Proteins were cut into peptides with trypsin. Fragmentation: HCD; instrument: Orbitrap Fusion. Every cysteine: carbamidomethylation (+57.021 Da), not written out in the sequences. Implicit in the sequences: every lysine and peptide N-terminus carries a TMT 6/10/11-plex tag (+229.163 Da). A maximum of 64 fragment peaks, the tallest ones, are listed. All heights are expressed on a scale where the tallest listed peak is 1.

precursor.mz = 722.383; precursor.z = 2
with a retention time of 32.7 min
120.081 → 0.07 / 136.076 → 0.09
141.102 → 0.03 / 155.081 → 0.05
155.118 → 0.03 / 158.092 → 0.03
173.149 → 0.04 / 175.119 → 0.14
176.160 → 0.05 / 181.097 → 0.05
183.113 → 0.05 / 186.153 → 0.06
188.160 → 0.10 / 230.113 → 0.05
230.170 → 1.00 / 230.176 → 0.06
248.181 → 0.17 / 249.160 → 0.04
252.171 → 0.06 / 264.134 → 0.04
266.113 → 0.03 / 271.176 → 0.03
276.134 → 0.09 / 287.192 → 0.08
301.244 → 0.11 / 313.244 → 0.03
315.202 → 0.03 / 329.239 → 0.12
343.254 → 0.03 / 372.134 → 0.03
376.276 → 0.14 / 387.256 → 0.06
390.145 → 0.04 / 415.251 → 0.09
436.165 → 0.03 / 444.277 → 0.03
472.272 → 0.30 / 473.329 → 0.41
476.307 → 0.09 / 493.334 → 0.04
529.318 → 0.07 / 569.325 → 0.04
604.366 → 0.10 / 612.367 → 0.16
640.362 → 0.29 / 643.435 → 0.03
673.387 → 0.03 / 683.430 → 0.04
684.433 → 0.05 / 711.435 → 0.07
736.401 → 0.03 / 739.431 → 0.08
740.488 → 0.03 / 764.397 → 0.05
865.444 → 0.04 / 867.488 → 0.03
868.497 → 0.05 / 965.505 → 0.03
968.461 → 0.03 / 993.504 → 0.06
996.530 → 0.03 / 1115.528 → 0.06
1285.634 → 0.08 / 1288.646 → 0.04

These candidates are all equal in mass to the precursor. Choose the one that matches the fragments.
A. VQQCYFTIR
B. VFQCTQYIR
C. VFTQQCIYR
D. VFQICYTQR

B - VFQCTQYIR. Matched b and y ions: 3 for A, 9 for B, 6 for C and 6 for D.

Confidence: 0.99
Peak annotations:
imm F	120.081
imm Y	136.076
y1-NH3	158.092
y1	175.119
whole tag	230.170
y2-NH3	271.176
a1	301.244
b1	329.239
b2	476.307
b3	604.366
a4	736.401
b4	764.397
b5	865.444
a6	965.505
y7	968.461
b6	993.504
y8	1115.528